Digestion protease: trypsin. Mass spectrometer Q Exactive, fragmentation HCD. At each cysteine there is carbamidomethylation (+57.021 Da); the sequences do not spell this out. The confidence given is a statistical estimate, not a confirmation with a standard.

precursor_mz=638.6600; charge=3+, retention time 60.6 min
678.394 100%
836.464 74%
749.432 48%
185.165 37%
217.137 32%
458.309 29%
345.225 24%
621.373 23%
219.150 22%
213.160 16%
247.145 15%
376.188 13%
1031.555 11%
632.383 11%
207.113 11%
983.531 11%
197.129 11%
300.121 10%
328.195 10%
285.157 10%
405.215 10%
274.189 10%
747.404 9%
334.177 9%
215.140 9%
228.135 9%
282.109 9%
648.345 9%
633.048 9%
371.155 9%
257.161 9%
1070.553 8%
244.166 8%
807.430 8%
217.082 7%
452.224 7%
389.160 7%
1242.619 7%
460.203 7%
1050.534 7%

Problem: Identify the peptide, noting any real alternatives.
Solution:
1) VIDTTAAGDSFSAGYLAVR: high

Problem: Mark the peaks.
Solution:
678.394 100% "y6"
836.464 74% "y8"
749.432 48% "y7"
185.165 37% "a2"
217.137 32% "unassigned"
458.309 29% "y4"
345.225 24% "y3"
621.373 23% "y5"
219.150 22% "unassigned"
213.160 16% "b2"
247.145 15% "unassigned"
376.188 13% "unassigned"
1031.555 11% "unassigned"
632.383 11% "unassigned"
207.113 11% "unassigned"
983.531 11% "y9"
197.129 11% "unassigned"
300.121 10% "unassigned"
328.195 10% "y3-NH3"
285.157 10% "unassigned"
405.215 10% "internal-AGYL"
274.189 10% "y2"
747.404 9% "unassigned"
334.177 9% "internal-GYL"
215.140 9% "unassigned"
228.135 9% "unassigned"
282.109 9% "unassigned"
648.345 9% "unassigned"
633.048 9% "unassigned"
371.155 9% "unassigned"
257.161 9% "y2-NH3"
1070.553 8% "unassigned"
244.166 8% "unassigned"
807.430 8% "unassigned"
217.082 7% "internal-DT"
452.224 7% "unassigned"
389.160 7% "unassigned"
1242.619 7% "y12"
460.203 7% "unassigned"
1050.534 7% "unassigned"

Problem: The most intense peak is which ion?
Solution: m/z 678.394 is labelled y6, which refers to the last 6 residues (GYLAVR), charge 1+.

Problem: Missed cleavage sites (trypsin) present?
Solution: The peptide contains none.

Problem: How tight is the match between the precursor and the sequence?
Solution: Computed m/z 638.6583, giving +2.7 ppm error.

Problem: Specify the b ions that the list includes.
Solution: b2.